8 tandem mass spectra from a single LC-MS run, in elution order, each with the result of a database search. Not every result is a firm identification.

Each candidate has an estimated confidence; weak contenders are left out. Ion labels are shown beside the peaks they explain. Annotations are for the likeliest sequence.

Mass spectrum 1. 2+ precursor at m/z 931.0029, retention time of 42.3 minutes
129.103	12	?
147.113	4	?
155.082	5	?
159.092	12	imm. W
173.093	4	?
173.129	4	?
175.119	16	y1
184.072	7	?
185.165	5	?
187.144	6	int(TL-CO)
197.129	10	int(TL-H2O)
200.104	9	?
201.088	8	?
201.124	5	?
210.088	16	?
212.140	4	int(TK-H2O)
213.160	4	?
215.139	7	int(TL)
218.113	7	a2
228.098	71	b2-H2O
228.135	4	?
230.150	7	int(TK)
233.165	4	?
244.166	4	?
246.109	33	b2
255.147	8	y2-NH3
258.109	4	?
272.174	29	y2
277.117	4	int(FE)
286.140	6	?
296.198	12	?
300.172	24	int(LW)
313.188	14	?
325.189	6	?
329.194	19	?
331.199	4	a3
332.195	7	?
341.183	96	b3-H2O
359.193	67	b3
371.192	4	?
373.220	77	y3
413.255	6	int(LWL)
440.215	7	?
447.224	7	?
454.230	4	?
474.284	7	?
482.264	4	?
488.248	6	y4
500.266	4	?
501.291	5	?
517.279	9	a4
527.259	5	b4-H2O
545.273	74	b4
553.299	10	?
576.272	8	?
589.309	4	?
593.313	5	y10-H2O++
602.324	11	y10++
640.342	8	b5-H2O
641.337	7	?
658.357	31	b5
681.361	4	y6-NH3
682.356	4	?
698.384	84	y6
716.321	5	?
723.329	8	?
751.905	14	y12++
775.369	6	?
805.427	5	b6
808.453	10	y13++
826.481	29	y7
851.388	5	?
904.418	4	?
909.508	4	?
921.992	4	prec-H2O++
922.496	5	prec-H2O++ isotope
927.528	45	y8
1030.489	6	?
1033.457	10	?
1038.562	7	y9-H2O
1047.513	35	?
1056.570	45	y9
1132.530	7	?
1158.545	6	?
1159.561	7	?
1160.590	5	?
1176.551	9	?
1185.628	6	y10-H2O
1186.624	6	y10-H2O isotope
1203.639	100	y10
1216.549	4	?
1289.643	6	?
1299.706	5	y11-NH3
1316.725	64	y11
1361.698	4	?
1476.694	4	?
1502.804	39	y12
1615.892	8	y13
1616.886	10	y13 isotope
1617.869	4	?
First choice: (cam)-STLWLFETKPLDTPR
Certainty: 75%
Runners-up: nothing close

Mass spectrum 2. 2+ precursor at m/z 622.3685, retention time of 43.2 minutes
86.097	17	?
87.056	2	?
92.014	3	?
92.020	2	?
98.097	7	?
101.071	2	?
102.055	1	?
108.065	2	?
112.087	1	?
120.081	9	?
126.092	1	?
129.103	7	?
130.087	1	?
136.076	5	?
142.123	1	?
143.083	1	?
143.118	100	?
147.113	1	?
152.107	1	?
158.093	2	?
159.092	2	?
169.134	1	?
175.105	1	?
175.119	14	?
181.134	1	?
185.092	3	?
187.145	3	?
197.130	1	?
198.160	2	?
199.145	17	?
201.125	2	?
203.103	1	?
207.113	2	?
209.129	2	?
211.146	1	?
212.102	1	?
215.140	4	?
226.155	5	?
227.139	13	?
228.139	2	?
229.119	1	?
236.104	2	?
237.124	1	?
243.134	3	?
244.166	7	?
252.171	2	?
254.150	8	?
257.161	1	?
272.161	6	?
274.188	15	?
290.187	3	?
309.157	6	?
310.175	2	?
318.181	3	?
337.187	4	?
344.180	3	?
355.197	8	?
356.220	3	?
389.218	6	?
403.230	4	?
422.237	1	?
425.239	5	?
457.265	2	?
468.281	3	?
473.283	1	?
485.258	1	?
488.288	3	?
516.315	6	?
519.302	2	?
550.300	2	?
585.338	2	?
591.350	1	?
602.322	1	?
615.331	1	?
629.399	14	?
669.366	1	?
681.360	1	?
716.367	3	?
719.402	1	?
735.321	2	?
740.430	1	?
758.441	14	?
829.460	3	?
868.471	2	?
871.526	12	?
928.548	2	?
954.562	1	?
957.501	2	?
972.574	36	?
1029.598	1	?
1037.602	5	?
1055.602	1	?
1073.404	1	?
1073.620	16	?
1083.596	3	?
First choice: not identified

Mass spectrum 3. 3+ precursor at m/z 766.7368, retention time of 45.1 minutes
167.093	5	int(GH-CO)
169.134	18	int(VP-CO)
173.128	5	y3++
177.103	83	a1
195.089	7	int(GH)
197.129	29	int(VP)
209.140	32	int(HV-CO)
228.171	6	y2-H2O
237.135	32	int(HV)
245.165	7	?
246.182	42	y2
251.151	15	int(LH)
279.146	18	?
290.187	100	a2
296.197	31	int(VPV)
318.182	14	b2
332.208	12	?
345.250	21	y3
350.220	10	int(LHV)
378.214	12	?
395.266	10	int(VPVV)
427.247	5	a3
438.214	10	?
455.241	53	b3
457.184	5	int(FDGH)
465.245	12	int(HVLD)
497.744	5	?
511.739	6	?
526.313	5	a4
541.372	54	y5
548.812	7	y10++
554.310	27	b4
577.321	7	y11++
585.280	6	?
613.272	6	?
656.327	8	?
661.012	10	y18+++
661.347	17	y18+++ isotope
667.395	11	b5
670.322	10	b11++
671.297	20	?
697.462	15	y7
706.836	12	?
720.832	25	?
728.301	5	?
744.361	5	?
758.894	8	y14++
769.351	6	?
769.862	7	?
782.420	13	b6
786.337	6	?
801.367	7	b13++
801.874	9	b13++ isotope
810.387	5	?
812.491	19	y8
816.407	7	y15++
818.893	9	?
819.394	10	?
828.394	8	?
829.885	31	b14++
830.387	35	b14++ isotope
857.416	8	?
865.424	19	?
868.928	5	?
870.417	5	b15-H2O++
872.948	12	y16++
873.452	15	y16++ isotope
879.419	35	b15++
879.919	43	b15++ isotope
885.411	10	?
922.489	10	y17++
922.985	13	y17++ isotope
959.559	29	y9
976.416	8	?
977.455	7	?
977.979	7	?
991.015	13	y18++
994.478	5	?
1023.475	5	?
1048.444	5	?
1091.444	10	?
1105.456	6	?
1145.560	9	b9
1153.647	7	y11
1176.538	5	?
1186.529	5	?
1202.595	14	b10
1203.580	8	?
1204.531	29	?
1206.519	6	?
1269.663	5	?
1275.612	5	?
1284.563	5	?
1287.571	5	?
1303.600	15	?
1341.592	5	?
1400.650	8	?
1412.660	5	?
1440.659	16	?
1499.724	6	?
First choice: (cam)-FLHVLDTFDGHFDGVPVVVK
Certainty: 60%
Runners-up: nothing close

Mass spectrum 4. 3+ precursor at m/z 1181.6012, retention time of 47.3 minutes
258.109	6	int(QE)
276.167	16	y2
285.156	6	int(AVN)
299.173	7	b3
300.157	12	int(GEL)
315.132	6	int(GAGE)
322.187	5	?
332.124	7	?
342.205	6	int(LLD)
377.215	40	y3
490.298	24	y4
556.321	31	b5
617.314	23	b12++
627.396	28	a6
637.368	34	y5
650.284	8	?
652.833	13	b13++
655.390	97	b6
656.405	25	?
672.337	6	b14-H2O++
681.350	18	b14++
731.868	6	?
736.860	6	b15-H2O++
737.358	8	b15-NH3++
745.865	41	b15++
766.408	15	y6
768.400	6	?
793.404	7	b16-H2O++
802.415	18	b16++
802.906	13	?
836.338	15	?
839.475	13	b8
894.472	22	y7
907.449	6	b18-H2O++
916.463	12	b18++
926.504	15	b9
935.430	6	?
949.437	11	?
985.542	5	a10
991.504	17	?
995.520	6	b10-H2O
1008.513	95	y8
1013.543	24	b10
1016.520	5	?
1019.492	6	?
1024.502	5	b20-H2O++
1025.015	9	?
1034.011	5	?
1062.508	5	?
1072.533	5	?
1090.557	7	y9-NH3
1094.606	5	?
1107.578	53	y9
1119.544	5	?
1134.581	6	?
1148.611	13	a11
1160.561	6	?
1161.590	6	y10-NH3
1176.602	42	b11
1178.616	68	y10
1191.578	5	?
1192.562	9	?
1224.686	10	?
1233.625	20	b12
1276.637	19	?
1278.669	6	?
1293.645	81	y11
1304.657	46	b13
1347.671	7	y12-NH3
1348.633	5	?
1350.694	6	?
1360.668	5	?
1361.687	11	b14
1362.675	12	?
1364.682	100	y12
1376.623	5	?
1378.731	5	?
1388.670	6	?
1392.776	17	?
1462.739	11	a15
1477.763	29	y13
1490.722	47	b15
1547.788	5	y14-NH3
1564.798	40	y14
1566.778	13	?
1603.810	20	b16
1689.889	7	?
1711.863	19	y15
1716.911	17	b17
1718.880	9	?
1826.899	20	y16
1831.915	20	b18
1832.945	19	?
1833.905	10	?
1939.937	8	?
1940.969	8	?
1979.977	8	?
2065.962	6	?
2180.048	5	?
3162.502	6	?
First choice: (cam)-LGATRVPSSSYGAGELLDFSLADAVNQEFLTTR
Certainty: 60%
Runners-up: nothing close

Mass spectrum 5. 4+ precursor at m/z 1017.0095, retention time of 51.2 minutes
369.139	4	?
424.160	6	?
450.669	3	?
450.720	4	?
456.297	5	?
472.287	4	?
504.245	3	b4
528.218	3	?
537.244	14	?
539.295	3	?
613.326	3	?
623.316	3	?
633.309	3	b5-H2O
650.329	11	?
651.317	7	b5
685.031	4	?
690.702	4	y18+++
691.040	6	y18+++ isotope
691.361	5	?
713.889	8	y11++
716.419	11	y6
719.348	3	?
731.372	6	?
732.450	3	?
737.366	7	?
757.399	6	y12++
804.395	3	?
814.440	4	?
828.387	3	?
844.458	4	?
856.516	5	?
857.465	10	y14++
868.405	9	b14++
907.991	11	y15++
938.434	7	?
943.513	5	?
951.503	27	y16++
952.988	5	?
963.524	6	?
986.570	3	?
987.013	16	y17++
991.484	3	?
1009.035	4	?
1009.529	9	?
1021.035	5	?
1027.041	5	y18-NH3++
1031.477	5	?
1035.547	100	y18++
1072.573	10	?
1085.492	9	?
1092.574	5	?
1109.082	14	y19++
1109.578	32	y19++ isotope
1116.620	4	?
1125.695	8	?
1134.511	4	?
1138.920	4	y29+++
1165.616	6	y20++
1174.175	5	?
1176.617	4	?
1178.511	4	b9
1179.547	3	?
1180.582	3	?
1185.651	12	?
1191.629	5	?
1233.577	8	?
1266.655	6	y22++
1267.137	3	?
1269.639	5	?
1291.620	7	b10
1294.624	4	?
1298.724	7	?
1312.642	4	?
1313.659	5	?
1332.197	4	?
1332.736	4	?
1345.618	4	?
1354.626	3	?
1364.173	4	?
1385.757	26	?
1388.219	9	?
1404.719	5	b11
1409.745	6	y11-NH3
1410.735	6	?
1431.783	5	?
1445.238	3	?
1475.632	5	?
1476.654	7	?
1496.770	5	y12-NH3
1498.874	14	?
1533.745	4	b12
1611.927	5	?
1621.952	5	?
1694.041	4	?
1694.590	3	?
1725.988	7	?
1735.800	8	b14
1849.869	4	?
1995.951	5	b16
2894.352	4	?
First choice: LFDQFFGEH(cam)LLESDLFPASTSLSPFYFRPPSFLR
Certainty: 35%
Runners-up: nothing close

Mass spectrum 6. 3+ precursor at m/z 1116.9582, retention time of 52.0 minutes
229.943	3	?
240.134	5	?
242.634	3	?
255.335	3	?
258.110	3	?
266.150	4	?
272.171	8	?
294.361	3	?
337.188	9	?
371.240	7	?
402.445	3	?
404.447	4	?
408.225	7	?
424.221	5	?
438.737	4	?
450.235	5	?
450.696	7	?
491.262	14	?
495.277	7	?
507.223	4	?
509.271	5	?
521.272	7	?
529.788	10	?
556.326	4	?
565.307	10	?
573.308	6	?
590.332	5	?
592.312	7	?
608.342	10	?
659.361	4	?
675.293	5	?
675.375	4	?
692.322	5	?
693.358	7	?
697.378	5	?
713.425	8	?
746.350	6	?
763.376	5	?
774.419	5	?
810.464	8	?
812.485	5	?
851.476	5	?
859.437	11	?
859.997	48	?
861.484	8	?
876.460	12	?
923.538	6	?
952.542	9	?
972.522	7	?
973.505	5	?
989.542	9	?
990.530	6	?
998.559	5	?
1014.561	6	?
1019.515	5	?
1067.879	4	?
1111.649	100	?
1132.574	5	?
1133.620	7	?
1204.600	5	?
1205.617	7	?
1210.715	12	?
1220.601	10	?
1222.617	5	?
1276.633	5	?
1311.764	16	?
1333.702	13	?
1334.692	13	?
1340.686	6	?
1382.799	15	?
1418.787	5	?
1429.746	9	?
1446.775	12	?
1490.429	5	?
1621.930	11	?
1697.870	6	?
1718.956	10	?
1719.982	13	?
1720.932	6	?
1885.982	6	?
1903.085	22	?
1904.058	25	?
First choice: unknown

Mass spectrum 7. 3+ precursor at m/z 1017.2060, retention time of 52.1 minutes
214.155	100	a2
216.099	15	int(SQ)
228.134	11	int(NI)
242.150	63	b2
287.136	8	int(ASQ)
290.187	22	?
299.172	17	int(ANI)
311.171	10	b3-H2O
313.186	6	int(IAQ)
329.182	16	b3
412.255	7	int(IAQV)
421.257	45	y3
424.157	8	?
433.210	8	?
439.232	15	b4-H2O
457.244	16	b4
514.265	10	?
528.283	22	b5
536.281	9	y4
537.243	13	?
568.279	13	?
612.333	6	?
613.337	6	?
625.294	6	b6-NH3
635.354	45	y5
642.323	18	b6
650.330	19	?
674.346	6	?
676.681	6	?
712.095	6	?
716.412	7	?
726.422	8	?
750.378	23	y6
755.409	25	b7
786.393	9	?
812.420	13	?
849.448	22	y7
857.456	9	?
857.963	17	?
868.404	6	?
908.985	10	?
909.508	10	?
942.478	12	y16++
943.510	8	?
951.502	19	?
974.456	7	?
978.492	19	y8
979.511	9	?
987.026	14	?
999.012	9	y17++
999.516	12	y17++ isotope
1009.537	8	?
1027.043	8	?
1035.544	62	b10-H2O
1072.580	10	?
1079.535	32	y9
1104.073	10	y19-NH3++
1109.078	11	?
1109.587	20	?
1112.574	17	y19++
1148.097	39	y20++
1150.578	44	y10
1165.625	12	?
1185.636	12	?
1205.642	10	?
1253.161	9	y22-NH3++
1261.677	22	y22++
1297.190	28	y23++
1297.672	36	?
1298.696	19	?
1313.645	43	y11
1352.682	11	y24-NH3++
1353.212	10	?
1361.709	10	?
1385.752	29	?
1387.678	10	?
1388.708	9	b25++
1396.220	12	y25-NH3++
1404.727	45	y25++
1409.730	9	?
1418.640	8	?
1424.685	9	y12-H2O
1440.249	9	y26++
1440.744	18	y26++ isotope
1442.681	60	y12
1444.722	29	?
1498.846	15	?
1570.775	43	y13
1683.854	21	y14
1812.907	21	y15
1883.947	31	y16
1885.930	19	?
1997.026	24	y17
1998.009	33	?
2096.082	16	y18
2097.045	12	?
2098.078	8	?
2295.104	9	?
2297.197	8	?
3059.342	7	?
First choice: (cam)-LASQANIAQVLAELKEYATEVDVDFVR
Certainty: 85%
Runners-up: nothing close

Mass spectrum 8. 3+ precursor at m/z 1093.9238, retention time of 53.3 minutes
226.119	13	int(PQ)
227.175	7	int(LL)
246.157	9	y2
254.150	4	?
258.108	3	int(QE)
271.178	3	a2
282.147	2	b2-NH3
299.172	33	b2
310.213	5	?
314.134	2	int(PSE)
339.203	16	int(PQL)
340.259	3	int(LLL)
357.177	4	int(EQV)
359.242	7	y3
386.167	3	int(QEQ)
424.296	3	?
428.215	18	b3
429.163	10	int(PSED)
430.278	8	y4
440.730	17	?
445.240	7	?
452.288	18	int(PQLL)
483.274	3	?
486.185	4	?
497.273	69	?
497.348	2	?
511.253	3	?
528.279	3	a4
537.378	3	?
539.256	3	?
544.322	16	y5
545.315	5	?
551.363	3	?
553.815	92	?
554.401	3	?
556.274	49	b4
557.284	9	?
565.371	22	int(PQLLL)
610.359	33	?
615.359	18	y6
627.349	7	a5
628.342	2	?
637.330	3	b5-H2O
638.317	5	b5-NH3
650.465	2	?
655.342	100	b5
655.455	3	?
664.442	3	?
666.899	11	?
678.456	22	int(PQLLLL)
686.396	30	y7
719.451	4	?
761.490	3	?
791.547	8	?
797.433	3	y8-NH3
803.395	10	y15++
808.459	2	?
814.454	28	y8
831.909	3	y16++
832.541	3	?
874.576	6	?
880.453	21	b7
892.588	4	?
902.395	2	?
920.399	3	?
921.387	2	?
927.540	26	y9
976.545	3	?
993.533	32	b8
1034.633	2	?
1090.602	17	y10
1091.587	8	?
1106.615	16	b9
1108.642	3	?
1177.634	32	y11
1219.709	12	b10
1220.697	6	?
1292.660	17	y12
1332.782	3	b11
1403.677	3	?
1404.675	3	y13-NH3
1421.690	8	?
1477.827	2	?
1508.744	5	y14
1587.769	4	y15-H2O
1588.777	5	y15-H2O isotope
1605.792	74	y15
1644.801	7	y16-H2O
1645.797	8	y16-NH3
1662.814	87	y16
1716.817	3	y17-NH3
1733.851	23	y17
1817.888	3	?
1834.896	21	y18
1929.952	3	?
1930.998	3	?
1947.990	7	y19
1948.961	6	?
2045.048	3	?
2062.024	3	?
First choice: (cam)-IQEQVPQLLLLLTAGPSEDSYLQAANALAR
Certainty: 50%
Runners-up: nothing close

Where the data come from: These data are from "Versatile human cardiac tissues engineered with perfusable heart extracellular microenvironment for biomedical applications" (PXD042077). This sample is of Sus scrofa domesticus origin. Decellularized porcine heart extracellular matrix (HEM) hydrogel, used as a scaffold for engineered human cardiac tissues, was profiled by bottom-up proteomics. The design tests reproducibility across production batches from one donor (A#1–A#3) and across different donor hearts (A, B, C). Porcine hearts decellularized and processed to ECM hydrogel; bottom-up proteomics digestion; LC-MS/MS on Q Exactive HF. Proteins were proteolysed with trypsin. Acquired on Q Exactive HF with HCD.